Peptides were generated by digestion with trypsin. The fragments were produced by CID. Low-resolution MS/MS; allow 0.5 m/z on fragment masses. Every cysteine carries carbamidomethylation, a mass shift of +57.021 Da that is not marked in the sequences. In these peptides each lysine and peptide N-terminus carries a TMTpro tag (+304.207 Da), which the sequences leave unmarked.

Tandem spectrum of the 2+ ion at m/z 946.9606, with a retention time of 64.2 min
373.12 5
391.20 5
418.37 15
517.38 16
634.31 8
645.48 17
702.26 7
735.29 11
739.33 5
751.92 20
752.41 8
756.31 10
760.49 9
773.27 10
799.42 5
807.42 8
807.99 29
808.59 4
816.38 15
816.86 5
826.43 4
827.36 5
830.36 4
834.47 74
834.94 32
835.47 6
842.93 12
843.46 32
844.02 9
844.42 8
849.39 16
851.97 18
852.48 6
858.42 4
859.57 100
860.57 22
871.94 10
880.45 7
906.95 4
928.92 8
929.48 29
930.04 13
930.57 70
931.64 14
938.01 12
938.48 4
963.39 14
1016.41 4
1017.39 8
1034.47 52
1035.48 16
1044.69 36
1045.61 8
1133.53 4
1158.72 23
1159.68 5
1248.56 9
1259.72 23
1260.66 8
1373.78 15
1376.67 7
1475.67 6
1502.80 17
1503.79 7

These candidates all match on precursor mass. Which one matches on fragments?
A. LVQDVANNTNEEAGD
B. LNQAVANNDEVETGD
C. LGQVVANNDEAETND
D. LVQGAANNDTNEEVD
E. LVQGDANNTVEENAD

A, sequence LVQDVANNTNEEAGD. b and y ion matches: 21 for A, 4 for B, 4 for C, 9 for D and 7 for E.

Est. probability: 0.99
Ion assignments: 391.20 y4, 634.31 y6 +NE, 735.29 y7 +T, 849.39 y8 +N, 963.39 y9 +N, 1034.47 y10 +A, 1133.53 y11 +V, 1248.56 y12 +D, 1376.67 y13 +Q, 1475.67 y14 +V, 418.37 b1 +L, 517.38 b2 +V, 645.48 b3 +Q, 760.49 b4 +D, 859.57 b5 +V, 930.57 b6 +A, 1044.69 b7 +N, 1158.72 b8 +N, 1259.72 b9 +T, 1373.78 b10 +N, 1502.80 b11 +E, 373.12 y4-H2O, 1016.41 y10-H2O, 1017.39 y10-NH3, 938.01 parent-H2O^2+, 860.57 b5 iso1, 931.64 b6 iso1, 1035.48 y10 iso1, 1045.61 b7 iso1, 1159.68 b8 iso1, 1260.66 b9 iso1, 1503.79 b11 iso1